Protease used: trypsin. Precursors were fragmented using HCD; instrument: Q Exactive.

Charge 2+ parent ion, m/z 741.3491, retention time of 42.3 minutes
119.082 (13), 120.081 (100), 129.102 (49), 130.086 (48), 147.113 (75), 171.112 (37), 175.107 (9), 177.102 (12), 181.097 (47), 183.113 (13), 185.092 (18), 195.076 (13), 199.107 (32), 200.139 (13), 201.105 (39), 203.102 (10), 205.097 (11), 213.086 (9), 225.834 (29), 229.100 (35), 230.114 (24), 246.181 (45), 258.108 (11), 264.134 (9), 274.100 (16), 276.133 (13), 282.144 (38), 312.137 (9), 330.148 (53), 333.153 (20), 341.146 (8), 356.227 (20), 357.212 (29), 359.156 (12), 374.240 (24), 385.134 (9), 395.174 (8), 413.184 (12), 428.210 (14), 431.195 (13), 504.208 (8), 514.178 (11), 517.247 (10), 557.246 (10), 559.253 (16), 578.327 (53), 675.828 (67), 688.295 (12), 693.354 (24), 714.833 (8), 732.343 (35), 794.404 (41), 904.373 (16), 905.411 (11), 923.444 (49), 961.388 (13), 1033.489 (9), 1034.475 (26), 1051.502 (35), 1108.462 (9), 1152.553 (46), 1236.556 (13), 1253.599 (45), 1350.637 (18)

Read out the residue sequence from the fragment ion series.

Precursor: m/z 741.3491; charge: 2+; neutral mass: 1480.684 Da.

y-ion ladder, read starting at the C-terminus, from H2O plus a proton (19.018):
y1 147.113: +128.095 = K
y2 246.181: +99.068 = V
y3 374.240: +128.059 = Q
y5 578.327: +204.087 = a gap consistent with F + G
y6 693.354: +115.027 = D
y7 794.404: +101.050 = T
y8 923.444: +129.040 = E
y9 1051.502: +128.058 = Q
y10 1152.553: +101.051 = T
y11 1253.599: +101.046 = T
The gap from the last y ion to the whole peptide (MH+) is 228.09, which corresponds to a gap consistent with D + L/I, or E + V, or M + P, or N + N

b series read N-terminus first; origin at a proton (1.007):
b2 229.100: +228.093 = a gap consistent with D + L/I, or E + V, or M + P, or N + N
b3 330.148: +101.048 = T
b4 431.195: +101.047 = T
b5 559.253: +128.058 = Q
b6 688.295: +129.042 = E
b8 904.373: +216.078 = a gap consistent with D + T, or E + S
b9 961.388: +57.015 = G
b10 1108.462: +147.074 = F
MH+ less water exceeds the last b ion by 355.22, corresponding to residues left unassigned

That gives (228.093 Da)TTQETDGFQVK; these steps do not settle the rest.

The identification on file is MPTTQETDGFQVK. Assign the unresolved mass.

228.093 Da is MP, whose residues add up to 228.093.
The peptide's calculated mass is 1480.687 Da.

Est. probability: 0.99
Identified fragments: 147.11 y1+ | 246.18 y2+ | 374.24 y3+ | 578.33 y5+ | 693.35 y6+ | 794.40 y7+ | 923.44 y8+ | 1051.50 y9+ | 1152.55 y10+ | 1253.60 y11+ | 675.83 y12++ | 229.10 b2+ | 330.15 b3+ | 431.20 b4+ | 559.25 b5+ | 688.30 b6+ | 904.37 b8+ | 961.39 b9+ | 1108.46 b10+ | 129.10 y1-H2O+ | 130.09 y1-NH3+ | 356.23 y3-H2O+ | 357.21 y3-NH3+ | 1033.49 y9-H2O+ | 1034.48 y9-NH3+ | 517.25 y9-H2O++ | 312.14 b3-H2O+ | 413.18 b4-H2O+ | 201.11 a2+ | 732.34 precursor-H2O++ | 171.11 internal PT-CO | 175.11 internal TT-CO | 177.10 internal GF-CO | 181.10 internal PT-H2O | 185.09 internal TT-H2O | 199.11 internal PT | 203.10 internal TT | 205.10 internal GF | 230.11 internal TQ | 258.11 internal QE | 276.13 internal FQ | 333.15 internal GFQ | 341.15 internal TQE-H2O | 359.16 internal TQE | 428.21 internal PTTQ | 120.08 immonium F